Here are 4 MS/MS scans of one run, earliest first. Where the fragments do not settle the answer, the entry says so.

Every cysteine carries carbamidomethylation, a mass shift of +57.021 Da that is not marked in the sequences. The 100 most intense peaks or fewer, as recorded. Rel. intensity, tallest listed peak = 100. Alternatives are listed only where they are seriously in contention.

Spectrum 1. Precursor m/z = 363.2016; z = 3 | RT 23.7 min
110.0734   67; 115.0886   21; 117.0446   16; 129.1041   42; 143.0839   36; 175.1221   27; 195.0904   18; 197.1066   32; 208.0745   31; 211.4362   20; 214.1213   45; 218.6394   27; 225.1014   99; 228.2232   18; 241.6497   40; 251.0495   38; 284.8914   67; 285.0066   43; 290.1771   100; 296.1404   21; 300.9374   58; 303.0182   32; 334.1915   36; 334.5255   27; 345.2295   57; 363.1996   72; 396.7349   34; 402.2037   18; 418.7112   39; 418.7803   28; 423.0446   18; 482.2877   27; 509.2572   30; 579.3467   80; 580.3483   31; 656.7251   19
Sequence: SHAAAAPHLGR
Match probability: 99%
Next best: nothing close
Theoretical neutral mass: 1086.5683 Da
Matched intensity: 57%
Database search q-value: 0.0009
Labelled peaks: 110.0734 (imm. H) | 115.0886 (internal AA-CO) | 143.0839 (internal AA) | 175.1221 (y1) | 197.1066 (a2) | 214.1213 (internal AAA) | 225.1014 (b2) | 241.6497 (y4++) | 290.1771 (y5++) | 296.1404 (b3) | 334.1915 (y10+++) | 334.5255 (y10+++ isotope) | 345.2295 (y3) | 396.7349 (y8++) | 482.2877 (y4) | 509.2572 (b6) | 579.3467 (y5) | 580.3483 (y5 isotope)

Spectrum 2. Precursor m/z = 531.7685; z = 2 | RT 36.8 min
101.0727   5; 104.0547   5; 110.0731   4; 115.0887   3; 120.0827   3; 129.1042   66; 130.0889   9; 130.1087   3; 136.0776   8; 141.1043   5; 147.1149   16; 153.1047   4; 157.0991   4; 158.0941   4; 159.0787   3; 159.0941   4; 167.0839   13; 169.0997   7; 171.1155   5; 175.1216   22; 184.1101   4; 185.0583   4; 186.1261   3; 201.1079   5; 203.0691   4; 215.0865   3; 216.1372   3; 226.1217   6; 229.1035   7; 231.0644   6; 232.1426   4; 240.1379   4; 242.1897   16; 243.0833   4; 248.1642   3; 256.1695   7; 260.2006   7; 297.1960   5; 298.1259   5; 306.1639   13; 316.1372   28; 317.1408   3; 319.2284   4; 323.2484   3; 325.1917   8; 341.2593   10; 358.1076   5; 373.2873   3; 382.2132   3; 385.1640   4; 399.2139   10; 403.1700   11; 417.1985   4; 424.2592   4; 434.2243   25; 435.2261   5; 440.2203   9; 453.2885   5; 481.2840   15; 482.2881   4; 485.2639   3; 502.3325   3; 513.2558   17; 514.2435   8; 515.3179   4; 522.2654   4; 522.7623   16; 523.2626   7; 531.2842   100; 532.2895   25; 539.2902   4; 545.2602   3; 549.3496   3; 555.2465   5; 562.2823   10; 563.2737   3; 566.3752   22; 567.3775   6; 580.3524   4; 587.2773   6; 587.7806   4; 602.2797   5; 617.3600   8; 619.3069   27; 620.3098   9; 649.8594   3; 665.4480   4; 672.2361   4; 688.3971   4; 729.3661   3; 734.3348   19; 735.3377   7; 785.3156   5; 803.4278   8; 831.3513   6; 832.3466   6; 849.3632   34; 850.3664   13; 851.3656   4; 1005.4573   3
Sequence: QMDAN[+0.9840]EIIK
Match probability: 90%
Next best: nothing close
Theoretical neutral mass: 1061.5063 Da
Matched intensity: 20%
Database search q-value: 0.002
Labelled peaks: 101.0727 (a1) | 104.0547 (imm. M) | 129.1042 (y1-H2O) | 130.0889 (y1-NH3) | 130.1087 (y1-H2O isotope) | 147.1149 (y1) | 242.1897 (y2-H2O) | 243.0833 (b2-NH3) | 260.2006 (y2) | 373.2873 (y3) | 502.3325 (y4) | 522.7623 (p-H2O++) | 523.2626 (p-H2O++ isotope) | 617.3600 (y5) | 672.2361 (b6-H2O) | 688.3971 (y6) | 803.4278 (y7)

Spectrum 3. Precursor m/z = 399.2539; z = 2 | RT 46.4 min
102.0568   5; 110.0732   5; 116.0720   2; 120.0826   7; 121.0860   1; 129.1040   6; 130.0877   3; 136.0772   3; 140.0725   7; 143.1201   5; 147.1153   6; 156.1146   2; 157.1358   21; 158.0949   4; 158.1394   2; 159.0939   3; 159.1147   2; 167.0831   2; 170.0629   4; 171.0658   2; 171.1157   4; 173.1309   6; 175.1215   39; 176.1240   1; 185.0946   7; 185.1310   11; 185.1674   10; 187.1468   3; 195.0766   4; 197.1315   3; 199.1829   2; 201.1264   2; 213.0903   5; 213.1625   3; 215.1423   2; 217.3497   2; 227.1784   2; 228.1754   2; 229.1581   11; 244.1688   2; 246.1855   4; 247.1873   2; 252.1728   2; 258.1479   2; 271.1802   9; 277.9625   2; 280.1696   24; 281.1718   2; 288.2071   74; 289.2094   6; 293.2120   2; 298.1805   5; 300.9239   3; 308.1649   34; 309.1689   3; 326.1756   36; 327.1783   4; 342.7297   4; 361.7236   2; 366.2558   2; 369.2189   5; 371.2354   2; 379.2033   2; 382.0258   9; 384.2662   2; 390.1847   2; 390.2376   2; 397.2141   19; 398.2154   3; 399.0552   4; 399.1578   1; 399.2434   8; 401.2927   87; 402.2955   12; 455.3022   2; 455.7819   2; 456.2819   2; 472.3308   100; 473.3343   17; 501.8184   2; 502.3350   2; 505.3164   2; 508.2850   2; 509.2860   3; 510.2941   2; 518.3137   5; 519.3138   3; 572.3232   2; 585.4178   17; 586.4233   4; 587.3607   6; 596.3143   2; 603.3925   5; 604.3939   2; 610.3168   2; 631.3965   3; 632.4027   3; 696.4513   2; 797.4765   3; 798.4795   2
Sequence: ET[-18.0106]LALLR
Match probability: 60%
Next best: E[-18.0106]TLALLR (30%)
These differ only in where the modification sits.
Labelled peaks (best match): 102.0568 (a1) | 157.1358 (internal LA-CO) | 158.0949 (y1-NH3) | 158.1394 (internal LA-CO isotope) | 175.1215 (y1) | 176.1240 (y1 isotope) | 185.0946 (a2) | 185.1310 (internal LA) | 195.0766 (b2-H2O) | 197.1315 (internal T[-18.0106]L) | 199.1829 (internal LL-CO) | 213.0903 (b2) | 227.1784 (internal LL) | 271.1802 (y2-NH3) | 288.2071 (y2) | 289.2094 (y2 isotope) | 293.2120 (y5++) | 298.1805 (a3) | 308.1649 (b3-H2O) | 309.1689 (b3-H2O isotope) | 326.1756 (b3) | 327.1783 (b3 isotope) | 369.2189 (a4) | 379.2033 (b4-H2O) | 384.2662 (y3-NH3) | 397.2141 (b4) | 398.2154 (b4 isotope) | 401.2927 (y3) | 402.2955 (y3 isotope) | 455.3022 (y4-NH3) | 472.3308 (y4) | 473.3343 (y4 isotope) | 585.4178 (y5) | 586.4233 (y5 isotope)

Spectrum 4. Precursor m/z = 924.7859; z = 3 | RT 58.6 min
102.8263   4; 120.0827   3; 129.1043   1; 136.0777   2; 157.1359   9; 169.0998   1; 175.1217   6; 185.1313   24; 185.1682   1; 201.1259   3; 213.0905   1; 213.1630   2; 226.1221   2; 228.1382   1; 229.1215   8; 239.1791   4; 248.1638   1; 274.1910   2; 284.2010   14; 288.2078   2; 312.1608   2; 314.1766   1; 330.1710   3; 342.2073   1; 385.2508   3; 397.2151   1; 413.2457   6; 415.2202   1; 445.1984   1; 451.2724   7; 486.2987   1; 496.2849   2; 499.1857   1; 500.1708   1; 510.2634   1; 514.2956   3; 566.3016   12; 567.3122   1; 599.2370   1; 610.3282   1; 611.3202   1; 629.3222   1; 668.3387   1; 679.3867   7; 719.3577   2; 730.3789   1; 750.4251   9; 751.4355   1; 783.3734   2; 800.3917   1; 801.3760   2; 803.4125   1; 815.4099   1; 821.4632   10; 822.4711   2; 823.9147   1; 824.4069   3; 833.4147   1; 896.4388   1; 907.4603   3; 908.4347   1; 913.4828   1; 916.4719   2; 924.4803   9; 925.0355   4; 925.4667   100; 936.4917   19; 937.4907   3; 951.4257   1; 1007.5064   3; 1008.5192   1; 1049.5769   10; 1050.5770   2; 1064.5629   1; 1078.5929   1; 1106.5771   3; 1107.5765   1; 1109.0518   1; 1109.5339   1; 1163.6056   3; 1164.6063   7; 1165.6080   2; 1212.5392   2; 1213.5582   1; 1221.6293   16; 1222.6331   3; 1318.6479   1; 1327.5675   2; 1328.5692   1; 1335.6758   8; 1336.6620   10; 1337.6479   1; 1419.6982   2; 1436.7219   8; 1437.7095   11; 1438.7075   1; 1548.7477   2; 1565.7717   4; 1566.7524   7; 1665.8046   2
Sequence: RLYPDASFGVGPAIDGGFYYDFDTK via the M+1 peak
Match probability: 85%
Next best: nothing close
Theoretical neutral mass: 2770.2915 Da
Matched intensity: 7%
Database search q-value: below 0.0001
Labelled peaks: 120.0827 (imm. F) | 129.1043 (y1-H2O) | 136.0777 (imm. Y) | 248.1638 (y2) | 510.2634 (y4) | 803.4125 (b7) | 951.4257 (y7) | 1007.5064 (b9) | 1106.5771 (b10) | 1107.5765 (b10 isotope) | 1163.6056 (b11) | 1164.6063 (b11 isotope) | 1165.6080 (b11 2nd isotope) | 1212.5392 (y10) | 1327.5675 (y11) | 1328.5692 (y11 isotope)

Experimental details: Experimental condition: material: bacterial cells; medium: meat simulation medium; time: exponential growth phase. The proteins underwent trypsin digestion. Instrument: Q Exactive HF-X; fragmentation: HCD.